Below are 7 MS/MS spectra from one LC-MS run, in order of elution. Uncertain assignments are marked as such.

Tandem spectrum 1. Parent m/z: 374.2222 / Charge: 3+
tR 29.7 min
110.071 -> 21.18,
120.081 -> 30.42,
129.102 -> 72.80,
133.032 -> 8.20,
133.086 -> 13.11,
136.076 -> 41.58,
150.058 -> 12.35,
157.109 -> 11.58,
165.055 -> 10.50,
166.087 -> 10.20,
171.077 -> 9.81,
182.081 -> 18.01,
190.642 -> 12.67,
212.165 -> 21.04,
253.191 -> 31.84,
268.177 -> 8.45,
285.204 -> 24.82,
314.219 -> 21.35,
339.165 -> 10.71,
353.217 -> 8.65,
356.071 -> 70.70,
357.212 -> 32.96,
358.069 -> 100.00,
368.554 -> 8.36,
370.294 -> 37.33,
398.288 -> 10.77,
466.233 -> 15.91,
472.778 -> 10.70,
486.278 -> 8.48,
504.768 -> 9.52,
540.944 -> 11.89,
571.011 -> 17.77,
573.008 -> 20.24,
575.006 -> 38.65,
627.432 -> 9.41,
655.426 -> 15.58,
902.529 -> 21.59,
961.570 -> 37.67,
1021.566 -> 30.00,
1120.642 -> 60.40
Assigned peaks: {"y1": 150.058, "y4": 466.233, "b2": 285.204, "b3": 398.288, "b6": 655.426, "b2-NH3": 268.177, "b3-H2O++": 190.642, "a3": 370.294, "a6": 627.432}
Candidates:
* RKISGLKTSM, 0.90

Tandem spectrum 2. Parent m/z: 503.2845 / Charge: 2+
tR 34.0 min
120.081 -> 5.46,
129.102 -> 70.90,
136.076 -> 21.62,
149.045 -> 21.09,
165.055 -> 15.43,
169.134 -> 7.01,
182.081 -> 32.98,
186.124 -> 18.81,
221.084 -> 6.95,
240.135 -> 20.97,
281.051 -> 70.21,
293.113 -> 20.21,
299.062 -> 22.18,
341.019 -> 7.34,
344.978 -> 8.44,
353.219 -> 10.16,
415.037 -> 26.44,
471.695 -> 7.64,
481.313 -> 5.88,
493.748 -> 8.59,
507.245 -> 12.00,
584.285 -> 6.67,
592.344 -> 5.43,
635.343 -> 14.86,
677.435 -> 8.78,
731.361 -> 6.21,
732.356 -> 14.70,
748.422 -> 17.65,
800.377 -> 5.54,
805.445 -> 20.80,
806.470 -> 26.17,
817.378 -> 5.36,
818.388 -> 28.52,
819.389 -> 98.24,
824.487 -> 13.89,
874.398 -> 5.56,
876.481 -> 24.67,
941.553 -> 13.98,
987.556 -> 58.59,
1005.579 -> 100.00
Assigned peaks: {"y1": 182.081, "y4": 507.245, "y5": 635.343, "y6": 748.422, "b7": 824.487, "y2-H2O": 293.113, "b2-H2O": 240.135, "b3-H2O": 353.219, "b4-H2O": 481.313, "b6-H2O": 677.435, "b7-H2O": 806.470, "imm. Y": 136.076}
Candidates:
* EKIKPVEY, 0.95

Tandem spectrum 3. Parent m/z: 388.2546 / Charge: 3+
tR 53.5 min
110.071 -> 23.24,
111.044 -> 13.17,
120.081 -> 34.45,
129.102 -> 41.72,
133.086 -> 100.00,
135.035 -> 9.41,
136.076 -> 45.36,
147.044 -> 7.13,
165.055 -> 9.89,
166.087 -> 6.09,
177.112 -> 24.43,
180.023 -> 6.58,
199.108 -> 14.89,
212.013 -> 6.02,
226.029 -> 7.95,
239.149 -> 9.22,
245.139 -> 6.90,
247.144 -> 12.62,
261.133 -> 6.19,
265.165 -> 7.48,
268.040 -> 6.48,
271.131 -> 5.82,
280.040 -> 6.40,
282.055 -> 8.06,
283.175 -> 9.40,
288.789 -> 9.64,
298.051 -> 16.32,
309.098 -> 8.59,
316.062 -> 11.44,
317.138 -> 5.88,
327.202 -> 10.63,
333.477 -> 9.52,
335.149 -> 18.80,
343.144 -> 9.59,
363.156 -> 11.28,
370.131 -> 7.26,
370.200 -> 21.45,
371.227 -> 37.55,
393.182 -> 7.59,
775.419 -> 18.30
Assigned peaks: no ion series assigned
Candidates: no reliable match

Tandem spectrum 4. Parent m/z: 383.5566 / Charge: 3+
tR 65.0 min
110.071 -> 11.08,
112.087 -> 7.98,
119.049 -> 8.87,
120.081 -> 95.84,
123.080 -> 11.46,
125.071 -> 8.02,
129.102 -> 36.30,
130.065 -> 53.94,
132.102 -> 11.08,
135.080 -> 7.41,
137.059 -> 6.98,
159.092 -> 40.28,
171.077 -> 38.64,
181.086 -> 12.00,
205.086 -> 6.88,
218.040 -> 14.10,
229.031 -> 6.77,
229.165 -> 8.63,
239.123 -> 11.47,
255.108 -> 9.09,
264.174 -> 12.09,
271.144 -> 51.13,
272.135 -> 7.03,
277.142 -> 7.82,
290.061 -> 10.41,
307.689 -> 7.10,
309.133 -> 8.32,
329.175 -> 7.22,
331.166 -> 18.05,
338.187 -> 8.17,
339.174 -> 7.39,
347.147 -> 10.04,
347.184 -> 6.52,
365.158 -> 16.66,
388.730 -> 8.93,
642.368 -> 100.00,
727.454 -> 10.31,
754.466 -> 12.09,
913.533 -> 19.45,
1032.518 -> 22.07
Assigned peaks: no ion series assigned
Candidates: no confident match

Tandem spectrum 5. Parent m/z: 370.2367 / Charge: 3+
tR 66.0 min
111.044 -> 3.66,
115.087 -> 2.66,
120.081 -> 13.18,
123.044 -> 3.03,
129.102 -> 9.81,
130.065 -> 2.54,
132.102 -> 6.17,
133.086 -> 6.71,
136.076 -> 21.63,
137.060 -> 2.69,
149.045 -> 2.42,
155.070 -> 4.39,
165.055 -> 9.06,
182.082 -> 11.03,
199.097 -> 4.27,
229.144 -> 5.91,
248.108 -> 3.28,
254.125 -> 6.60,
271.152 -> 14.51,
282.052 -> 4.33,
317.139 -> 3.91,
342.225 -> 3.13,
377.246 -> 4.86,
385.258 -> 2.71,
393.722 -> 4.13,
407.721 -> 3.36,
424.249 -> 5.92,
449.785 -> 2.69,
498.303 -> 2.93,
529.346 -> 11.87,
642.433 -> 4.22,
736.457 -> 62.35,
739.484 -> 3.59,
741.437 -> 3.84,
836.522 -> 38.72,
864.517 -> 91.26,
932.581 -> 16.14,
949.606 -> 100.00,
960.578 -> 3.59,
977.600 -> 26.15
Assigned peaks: {"y1": 132.102, "y4": 529.346, "y5": 642.433, "y6": 739.484, "b2": 271.152, "b6": 736.457, "b7": 864.517, "b8": 977.600, "b2-NH3": 254.125, "b7-NH3++": 424.249, "b8-NH3": 960.578, "a3": 342.225, "a7": 836.522, "a8": 949.606}
Candidates:
* NRVPLRQLL, 0.99

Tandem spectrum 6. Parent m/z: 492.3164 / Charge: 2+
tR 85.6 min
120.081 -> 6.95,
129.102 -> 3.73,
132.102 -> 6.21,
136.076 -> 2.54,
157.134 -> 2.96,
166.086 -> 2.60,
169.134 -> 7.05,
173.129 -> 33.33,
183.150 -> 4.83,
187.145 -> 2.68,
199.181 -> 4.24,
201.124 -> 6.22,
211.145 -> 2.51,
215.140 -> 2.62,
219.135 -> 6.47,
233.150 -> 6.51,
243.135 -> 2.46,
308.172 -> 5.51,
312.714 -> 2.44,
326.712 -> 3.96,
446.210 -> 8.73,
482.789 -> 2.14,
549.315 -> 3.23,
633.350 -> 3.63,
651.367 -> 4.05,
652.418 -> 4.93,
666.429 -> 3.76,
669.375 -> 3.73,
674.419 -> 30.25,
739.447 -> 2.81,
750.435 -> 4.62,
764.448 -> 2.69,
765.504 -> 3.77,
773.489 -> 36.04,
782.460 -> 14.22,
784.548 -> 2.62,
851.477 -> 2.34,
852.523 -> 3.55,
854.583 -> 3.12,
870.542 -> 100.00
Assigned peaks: {"y1": 132.102, "y2": 219.135, "y6": 674.419, "y7": 773.489, "y8": 870.542, "b2": 211.145, "b6": 666.429, "b7": 765.504, "y2-H2O": 201.124, "a2": 183.150, "internal PVSRLV": 652.418}
Candidates:
* LPVSRLVSL, 0.95

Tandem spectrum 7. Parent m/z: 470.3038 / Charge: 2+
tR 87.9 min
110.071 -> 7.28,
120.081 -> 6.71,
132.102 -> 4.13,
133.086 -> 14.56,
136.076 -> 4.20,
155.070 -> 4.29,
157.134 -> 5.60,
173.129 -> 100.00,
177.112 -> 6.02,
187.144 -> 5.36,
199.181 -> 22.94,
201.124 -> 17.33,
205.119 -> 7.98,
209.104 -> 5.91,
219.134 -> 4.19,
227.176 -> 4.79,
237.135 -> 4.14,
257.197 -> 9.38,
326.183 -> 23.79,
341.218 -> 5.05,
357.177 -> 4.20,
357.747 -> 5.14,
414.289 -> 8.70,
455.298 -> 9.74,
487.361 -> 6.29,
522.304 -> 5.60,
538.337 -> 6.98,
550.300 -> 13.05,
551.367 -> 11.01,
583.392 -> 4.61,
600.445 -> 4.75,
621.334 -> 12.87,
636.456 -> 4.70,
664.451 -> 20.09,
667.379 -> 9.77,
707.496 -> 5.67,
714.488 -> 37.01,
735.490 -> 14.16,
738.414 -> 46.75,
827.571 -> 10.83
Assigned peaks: {"y2": 205.119, "b5": 551.367, "b6": 664.451, "b7": 735.490, "a6": 636.456, "a7": 707.496}
Candidates:
* RLLPALASV, 0.60
Likely interfering peptide: SLAELVHAV [z=2] - b2 201.124, y3 326.183, y5 538.337, y6 667.379, y7 738.414

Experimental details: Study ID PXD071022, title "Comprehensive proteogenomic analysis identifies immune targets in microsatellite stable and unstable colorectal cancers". Taxonomy: Homo sapiens. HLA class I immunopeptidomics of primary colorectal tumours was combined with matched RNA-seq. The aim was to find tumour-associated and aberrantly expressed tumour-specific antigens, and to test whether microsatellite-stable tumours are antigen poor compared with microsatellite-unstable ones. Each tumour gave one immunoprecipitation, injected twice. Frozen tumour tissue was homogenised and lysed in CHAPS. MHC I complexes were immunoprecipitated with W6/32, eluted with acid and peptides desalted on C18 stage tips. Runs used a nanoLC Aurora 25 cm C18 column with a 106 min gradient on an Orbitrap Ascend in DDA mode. Recorded for this sample: material: primary tumor tissue (colon); clinical group: colorectal adenocarcinoma; extract: HLA class I peptides (W6/32 immunoprecipitation). Digestion enzyme: none used. Instrument of acquisition: Orbitrap Ascend.